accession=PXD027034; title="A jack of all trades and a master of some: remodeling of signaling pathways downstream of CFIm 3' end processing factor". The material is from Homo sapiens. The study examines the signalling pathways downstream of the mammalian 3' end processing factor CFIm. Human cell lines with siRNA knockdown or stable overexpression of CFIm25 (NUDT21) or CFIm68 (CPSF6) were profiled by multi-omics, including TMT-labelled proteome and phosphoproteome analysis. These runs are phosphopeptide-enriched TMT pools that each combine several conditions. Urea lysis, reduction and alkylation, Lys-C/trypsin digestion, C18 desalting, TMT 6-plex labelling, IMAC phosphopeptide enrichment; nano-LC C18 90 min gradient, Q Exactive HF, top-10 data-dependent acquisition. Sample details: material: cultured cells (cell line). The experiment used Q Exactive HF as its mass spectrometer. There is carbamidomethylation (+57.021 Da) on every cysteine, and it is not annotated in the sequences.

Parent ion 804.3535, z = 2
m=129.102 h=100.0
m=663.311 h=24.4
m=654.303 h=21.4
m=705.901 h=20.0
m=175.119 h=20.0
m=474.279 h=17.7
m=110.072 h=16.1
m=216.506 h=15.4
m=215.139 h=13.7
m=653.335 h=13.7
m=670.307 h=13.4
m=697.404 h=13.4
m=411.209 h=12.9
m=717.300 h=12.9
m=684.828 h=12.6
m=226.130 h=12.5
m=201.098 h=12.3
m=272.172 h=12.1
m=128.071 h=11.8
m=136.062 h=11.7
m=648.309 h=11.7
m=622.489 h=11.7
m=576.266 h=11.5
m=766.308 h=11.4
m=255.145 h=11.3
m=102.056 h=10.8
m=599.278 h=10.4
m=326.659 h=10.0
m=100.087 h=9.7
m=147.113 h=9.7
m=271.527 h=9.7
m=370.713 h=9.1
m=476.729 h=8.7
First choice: no confident match
Observed mass: 1606.692 Da